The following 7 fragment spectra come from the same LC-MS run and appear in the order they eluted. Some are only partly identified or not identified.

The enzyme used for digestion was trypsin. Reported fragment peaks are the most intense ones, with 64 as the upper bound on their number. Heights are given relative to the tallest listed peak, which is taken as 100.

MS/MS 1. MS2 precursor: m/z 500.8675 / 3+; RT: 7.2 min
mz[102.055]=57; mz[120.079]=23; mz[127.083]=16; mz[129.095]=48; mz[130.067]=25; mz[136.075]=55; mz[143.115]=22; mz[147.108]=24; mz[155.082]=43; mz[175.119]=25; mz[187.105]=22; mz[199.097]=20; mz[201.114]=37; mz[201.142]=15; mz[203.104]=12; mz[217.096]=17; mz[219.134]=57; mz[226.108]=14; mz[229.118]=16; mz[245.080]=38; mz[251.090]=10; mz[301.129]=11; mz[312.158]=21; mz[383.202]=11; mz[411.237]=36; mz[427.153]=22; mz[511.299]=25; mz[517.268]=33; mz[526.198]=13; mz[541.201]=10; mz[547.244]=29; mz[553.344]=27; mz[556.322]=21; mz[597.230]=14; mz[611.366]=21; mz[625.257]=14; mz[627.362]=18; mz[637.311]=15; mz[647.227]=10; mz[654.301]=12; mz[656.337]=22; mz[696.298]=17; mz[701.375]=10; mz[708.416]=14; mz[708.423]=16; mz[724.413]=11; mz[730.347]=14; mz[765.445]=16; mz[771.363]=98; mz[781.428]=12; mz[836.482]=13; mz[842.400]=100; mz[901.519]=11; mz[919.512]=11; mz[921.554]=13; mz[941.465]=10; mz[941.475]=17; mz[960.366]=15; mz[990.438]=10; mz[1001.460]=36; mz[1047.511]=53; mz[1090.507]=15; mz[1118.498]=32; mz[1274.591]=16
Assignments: 654.301 -> y5, 102.055 -> imm. E, 120.079 -> imm. F
Possible peptides: {"NETEDEEFDHVH": 0.55}
Precursor neutral mass: 1499.581 Da

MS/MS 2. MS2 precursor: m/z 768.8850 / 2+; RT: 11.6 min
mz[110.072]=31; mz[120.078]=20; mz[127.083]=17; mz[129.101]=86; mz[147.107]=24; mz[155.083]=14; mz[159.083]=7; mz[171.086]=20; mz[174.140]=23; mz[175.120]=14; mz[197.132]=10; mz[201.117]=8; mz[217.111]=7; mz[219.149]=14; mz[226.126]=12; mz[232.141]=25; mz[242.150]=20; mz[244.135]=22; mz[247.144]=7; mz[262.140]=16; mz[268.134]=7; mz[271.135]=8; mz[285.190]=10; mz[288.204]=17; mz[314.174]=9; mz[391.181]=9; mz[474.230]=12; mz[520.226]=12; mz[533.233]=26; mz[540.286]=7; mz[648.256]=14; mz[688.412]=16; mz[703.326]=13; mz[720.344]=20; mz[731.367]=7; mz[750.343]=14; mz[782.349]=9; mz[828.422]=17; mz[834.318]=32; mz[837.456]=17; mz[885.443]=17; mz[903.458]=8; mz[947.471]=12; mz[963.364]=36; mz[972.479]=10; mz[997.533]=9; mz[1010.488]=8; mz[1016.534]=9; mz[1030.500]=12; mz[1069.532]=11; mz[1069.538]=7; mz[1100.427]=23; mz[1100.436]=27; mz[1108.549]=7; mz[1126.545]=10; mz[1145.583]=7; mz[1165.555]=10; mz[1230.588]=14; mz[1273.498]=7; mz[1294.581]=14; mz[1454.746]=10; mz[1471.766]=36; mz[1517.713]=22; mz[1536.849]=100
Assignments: 262.140 -> y2, 391.181 -> y3, 520.226 -> y4, 720.344 -> y6, 947.471 -> y8, 474.230 -> y8²⁺, 1165.555 -> y10, 1294.581 -> y11, 903.458 -> b8, 1016.534 -> b9, 1145.583 -> b10, 129.101 -> y1-H2O, 703.326 -> y6-NH3, 1030.500 -> y9-CH4SO, 1230.588 -> y11-CH4SO, 885.443 -> b8-H2O
Possible peptides: {"KLEAM[+15.9949]NISIEEDK selected as M+1": 0.90}
Modified residues: oxidation on M5
Chemical formula: C64H110N16O25S
Precursor neutral mass: 1535.755 Da (M+1 peak)

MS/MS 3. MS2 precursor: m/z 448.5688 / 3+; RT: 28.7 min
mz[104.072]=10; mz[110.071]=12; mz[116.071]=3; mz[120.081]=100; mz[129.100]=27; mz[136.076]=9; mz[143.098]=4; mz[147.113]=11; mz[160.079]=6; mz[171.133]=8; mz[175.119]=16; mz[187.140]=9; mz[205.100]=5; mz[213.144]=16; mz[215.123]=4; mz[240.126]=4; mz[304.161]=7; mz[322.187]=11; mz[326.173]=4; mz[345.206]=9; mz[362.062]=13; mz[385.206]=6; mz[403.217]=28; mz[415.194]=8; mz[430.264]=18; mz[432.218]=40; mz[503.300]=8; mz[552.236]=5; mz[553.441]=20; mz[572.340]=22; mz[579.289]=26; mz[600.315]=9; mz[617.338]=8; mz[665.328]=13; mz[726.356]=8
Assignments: 175.119 -> y1, 304.161 -> y2, 432.218 -> y3, 579.289 -> y4, 726.356 -> y5, 503.300 -> b4, 617.338 -> b5, 415.194 -> y3-NH3, 120.081 -> b2-H2O²⁺, 600.315 -> b5-NH3
Possible peptides: {"KQFVNFFQER selected as M+1": 0.99}
Modified residues: none
Chemical formula: C63H91N17O16
Precursor neutral mass: 1342.685 Da (M+1 peak)

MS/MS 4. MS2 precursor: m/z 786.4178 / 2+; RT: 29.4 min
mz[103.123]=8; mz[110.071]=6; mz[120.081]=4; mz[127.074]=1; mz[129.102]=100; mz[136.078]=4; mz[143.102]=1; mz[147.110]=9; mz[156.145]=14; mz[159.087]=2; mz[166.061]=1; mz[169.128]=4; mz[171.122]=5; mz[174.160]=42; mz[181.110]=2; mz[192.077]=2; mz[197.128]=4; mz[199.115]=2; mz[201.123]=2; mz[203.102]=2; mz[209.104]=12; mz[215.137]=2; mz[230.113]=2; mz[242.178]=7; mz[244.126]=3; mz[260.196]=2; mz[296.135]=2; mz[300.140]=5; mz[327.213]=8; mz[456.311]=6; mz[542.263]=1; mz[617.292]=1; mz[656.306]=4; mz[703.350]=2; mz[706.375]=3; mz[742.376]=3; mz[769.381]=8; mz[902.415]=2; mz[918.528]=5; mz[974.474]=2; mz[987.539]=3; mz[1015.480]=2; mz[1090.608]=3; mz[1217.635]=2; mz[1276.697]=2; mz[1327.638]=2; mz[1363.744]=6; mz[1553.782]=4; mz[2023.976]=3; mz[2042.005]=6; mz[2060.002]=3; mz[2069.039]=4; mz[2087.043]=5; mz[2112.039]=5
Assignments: 260.196 -> y2, 456.311 -> y4, 1090.608 -> y10, 1276.697 -> y12, 1363.744 -> y13, 209.104 -> b2, 296.135 -> b3, 902.415 -> b9, 1015.480 -> b10, 129.102 -> y1-H2O, 181.110 -> a2, 110.071 -> imm. H, 136.078 -> imm. Y
Possible peptides: {"AHSSVADAYLTPVIK": 0.75}
Precursor neutral mass: 1570.821 Da

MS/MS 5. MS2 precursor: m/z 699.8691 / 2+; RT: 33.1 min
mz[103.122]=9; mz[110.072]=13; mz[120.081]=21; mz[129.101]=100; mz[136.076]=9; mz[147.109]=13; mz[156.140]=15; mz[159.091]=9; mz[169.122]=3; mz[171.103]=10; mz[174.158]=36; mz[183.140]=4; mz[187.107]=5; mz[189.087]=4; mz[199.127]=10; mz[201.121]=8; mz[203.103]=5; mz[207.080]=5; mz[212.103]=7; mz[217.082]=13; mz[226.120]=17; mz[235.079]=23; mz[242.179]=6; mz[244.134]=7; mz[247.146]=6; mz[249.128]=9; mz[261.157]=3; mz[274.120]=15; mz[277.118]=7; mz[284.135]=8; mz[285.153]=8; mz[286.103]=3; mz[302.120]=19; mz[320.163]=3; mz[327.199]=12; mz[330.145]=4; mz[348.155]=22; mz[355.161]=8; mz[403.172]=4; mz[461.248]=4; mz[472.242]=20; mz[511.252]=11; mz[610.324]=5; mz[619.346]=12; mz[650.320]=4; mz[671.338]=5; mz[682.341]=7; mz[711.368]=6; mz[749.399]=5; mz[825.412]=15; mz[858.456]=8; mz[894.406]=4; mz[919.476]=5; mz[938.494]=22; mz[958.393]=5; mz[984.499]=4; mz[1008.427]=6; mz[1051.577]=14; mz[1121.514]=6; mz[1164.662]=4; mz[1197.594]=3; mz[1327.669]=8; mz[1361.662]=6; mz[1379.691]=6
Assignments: 261.157 -> y2, 511.252 -> y4, 610.324 -> y5, 711.368 -> y6, 825.412 -> y7, 938.494 -> y8, 1051.577 -> y9, 1164.662 -> y10, 235.079 -> b2, 348.155 -> b3, 461.248 -> b4, 129.101 -> y1-H2O, 244.134 -> y2-NH3, 330.145 -> b3-H2O, 671.338 -> b6-NH3, 207.080 -> a2, 320.163 -> a3, 136.076 -> imm. Y
Possible peptides: {"M[+15.9949]SLIINTVYSNK": 0.99}
Modified residues: oxidation on M1
Chemical formula: C61H103N15O20S
Precursor neutral mass: 1397.724 Da

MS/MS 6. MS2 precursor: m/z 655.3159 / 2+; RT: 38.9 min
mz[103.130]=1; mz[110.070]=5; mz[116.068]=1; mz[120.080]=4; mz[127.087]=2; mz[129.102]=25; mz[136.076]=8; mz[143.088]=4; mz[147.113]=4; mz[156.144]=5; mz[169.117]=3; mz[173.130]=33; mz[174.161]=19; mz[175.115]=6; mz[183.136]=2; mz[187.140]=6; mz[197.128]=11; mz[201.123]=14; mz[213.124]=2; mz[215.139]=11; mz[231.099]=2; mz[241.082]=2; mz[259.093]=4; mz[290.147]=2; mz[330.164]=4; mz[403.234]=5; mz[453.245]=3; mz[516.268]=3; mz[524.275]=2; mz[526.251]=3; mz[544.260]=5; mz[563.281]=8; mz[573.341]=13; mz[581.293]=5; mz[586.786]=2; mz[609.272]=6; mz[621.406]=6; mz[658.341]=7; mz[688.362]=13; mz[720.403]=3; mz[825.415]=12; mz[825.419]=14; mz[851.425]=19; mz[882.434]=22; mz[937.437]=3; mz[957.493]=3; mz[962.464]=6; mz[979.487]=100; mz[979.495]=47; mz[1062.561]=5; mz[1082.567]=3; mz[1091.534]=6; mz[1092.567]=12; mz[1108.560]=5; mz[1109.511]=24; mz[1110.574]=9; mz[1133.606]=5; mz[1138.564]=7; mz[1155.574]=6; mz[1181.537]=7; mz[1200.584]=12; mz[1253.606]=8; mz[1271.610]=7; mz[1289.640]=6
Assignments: 290.147 -> y2, 403.234 -> y3, 573.341 -> y5, 688.362 -> y6, 851.425 -> y7, 1109.511 -> y9, 201.123 -> b2, 330.164 -> b3, 962.464 -> y8-H2O, 173.130 -> a2, 136.076 -> imm. Y
Possible peptides: {"SLEEYN[+0.9840]GLLDR": 0.99}
Modified residues: deamidation on N6
Chemical formula: C56H88N14O22
Precursor neutral mass: 1308.617 Da

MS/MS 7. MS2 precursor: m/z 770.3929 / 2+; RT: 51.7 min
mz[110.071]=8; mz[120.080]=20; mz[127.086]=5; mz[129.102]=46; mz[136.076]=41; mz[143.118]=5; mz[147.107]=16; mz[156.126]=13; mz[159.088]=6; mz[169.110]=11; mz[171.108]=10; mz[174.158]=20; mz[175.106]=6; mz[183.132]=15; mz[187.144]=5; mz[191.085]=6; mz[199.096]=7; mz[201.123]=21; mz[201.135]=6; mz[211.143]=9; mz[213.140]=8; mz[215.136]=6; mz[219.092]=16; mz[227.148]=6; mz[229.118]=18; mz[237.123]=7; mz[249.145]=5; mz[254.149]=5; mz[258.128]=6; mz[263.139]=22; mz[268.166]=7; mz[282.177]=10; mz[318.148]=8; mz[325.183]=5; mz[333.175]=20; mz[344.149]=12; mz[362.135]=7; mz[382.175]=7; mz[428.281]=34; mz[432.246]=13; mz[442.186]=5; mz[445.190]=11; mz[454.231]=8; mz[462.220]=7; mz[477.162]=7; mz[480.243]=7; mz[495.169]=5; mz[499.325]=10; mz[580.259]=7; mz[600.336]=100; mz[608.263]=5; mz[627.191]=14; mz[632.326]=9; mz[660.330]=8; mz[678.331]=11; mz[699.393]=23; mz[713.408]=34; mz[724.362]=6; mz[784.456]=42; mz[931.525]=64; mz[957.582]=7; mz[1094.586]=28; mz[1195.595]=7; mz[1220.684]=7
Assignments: 333.175 -> y3, 432.246 -> y4, 600.336 -> y6, 713.408 -> y7, 784.456 -> y8, 931.525 -> y9, 1094.586 -> y10, 229.118 -> b2, 344.149 -> b3, 445.190 -> b4, 608.263 -> b5, 129.102 -> y1-H2O, 201.123 -> a2, 580.259 -> a5, 211.143 -> LP internal, 268.166 -> PAV internal, 382.175 -> YFA internal, 454.231 -> PAVGE internal, 495.169 -> DDTY internal, 120.080 -> imm. F, 136.076 -> imm. Y
Possible peptides: {"LDDTYFALPAVGEK selected as M+1": 0.99}
Modified residues: none
Chemical formula: C71H107N15O23
Precursor neutral mass: 1538.771 Da (M+1 peak)